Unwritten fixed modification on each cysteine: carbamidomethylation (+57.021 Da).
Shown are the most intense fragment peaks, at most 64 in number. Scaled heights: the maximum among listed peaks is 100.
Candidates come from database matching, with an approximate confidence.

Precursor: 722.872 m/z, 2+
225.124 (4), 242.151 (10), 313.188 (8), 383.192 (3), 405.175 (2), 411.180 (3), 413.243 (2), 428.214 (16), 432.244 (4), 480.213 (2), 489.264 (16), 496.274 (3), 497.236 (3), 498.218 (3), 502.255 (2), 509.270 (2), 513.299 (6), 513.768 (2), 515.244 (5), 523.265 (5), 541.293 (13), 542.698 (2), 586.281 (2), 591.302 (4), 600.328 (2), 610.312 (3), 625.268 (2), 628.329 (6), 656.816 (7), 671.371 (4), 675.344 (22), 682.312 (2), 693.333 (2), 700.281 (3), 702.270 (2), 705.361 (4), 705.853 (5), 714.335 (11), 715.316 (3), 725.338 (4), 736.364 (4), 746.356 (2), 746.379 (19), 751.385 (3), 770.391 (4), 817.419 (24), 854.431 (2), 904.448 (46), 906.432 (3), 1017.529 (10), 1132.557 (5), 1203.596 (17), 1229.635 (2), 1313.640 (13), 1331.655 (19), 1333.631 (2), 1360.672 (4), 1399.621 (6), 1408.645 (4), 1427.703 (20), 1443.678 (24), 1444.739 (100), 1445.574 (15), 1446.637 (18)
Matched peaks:
- y4, 432.244
- y5, 489.264
- y6, 675.344
- y7, 746.379
- y8, 817.419
- y9, 904.448
- y10, 1017.529
- y10++, 509.270
- y11, 1132.557
- y12, 1203.596
- y13, 1331.655
- b2, 242.151
- b3, 313.188
- b4, 428.214
- b5, 541.293
- b6, 628.329
- b8, 770.391
- y13-H2O, 1313.640
- b2-NH3, 225.124
- b4-NH3, 411.180
- b6-H2O, 610.312
- a5, 513.299
- prec, 1444.739
Proposed peptide: LQADLSAAWGGEVK (0.99)
Chemical formula: C64H101N17O21; Calculated monoisotopic mass: 1443.7358 Da; Matched intensity: 65%; Species: Akkermansia muciniphila; Precursor neutral mass: 1443.729 Da

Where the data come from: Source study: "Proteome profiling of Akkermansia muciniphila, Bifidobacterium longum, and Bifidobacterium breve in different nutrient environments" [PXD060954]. The sample comes from Akkermansia muciniphila ATCC BAA-835. Recorded for this sample: strain: ATCC BAA-835; treatment: monoculture; medium: BHI base medium; material: cell pellet; time: 24 h. Digestion enzyme: trypsin. Acquired on timsTOF Pro.